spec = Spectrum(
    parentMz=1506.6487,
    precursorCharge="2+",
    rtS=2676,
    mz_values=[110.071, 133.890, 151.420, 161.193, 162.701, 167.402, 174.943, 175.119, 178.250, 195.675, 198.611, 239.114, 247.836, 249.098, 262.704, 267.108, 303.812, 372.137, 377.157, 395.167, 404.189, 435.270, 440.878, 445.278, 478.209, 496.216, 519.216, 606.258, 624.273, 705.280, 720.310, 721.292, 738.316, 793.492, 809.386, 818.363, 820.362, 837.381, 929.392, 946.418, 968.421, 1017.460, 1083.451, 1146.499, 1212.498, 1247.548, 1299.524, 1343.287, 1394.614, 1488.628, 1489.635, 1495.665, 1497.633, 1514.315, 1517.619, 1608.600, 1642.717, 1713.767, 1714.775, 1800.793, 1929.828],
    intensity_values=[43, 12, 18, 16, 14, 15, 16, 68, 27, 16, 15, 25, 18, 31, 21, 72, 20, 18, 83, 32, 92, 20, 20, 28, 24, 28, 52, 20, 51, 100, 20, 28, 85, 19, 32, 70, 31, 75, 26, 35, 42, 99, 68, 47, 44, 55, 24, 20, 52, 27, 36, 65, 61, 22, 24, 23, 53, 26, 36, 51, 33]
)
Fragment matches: 705.280 -> y6 | 1017.460 -> y9 | 404.189 -> y3 | 738.316 -> b6 | 377.157 -> b3-H2O | 837.381 -> b7 | 267.108 -> b2 | 818.363 -> y7 | 1083.451 -> b9 | 175.119 -> y1 | 1495.665 -> y13 | 1497.633 -> p-H2O++ | 1247.548 -> y11 | 1642.717 -> y14 | 519.216 -> y4 | 1394.614 -> y12 | 624.273 -> b5 | 1800.793 -> y16 | 1146.499 -> y10 | 1212.498 -> b10 | 110.071 -> imm. H | 968.421 -> b8 | 1489.635 -> a13 | 1714.775 -> y15 iso1 | 946.418 -> y8 | 1929.828 -> y17 | 395.167 -> b3 | 809.386 -> a7 | 820.362 -> b7-NH3 | 249.098 -> b2-H2O | 721.292 -> b6-NH3 | 496.216 -> b4 | 1713.767 -> y15 | 929.392 -> y8-NH3 | 239.114 -> a2 | 478.209 -> b4-H2O | 1517.619 -> b13 | 1299.524 -> b11 | 606.258 -> b5-H2O | 720.310 -> b6-H2O
Sequence: HEQTQNVMDESAFTFTEAQLGEDNDR (high, 98%)
Modifications: none
Precursor mass error: -0.4 ppm
Explained intensity: 83%
Cleavages seen: 22 of 25
Order not shown by the fragments: H1-E2, G21-E22, N24-D25

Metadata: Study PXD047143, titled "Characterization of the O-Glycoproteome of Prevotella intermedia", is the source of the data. Material from Prevotella intermedia ATCC 25611 = DSM 20706 was analysed. Sample details: strain: ATCC 25611. For digestion, trypsin was used. The data come from Orbitrap Fusion Lumos.